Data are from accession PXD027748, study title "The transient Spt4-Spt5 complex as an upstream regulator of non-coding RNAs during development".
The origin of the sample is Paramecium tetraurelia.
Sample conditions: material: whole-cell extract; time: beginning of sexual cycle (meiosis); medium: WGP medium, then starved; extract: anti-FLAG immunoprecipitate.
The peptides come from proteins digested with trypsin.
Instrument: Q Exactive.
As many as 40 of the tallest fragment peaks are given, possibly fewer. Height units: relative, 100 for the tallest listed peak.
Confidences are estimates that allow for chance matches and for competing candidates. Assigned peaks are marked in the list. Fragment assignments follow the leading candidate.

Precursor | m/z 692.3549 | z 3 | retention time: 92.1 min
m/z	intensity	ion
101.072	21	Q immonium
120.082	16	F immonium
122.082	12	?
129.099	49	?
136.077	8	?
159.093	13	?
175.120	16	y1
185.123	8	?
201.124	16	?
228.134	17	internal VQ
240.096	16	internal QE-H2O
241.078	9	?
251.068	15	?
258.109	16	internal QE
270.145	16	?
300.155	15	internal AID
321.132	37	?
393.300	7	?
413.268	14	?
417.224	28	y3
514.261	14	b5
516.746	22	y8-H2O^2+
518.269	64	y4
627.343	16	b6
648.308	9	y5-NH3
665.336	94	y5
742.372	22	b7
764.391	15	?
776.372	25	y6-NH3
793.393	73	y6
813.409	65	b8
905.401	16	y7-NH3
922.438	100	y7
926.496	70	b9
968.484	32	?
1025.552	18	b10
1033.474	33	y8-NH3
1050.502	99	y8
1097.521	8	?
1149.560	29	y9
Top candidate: AKENAIDALVQEQFTNQR (confidence 99%)
Elemental formula: C88H143N27O31; Share of listed intensity explained: 78%; Bond coverage: 12 of 17; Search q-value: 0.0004; Protein match: 40S ribosomal protein S8 (GSPATT00003502001, A0E5S3); Taxon: Paramecium tetraurelia; Measured neutral mass: 2074.043 Da